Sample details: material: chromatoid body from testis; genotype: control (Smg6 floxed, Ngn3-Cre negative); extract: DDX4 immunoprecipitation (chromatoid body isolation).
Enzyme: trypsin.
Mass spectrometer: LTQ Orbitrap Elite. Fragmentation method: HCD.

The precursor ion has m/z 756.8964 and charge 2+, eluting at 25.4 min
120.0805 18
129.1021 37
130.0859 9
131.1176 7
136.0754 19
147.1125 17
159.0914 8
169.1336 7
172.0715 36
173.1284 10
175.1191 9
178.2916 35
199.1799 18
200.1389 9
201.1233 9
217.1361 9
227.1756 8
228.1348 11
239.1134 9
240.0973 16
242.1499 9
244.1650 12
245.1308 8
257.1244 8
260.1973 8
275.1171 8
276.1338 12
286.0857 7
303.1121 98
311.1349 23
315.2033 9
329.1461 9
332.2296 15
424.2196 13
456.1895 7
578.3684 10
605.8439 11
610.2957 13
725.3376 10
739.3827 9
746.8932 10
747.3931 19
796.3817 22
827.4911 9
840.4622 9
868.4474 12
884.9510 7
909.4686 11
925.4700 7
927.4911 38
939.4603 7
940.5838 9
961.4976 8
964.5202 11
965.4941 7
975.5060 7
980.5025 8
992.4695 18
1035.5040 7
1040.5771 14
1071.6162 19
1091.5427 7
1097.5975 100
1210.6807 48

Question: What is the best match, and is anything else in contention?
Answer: NGMIGLSDFFVGKK
Certainty: 0.99

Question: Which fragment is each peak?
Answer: 1097.5975 [y10], 303.1121 [b3], 1210.6807 [y11], 927.4911 [y8], 129.1021 [y1-H2O], 172.0715 [b2], 120.0805 [imm F], 147.1125 [y1], 332.2296 [y3], 1040.5771 [y9], 605.8439 [y11^2+], 578.3684 [y5], 173.1284 [internal LS-CO], 130.0859 [y1-NH3], 201.1233 [internal LS], 315.2033 [y3-NH3], 840.4622 [y7], 217.1361 [internal MI-CO], 275.1171 [a3], 245.1308 [internal MI], 286.0857 [b3-NH3], 456.1895 [b5-NH3]

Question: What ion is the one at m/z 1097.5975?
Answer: The peak at m/z 1097.5975 is y10: the last 10 residues (GLSDFFVGKK), charge 1+.

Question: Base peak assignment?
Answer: m/z 1097.5975 is labelled y10, which refers to the last 10 residues (GLSDFFVGKK), charge 1+.

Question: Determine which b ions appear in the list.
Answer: b2 and b3.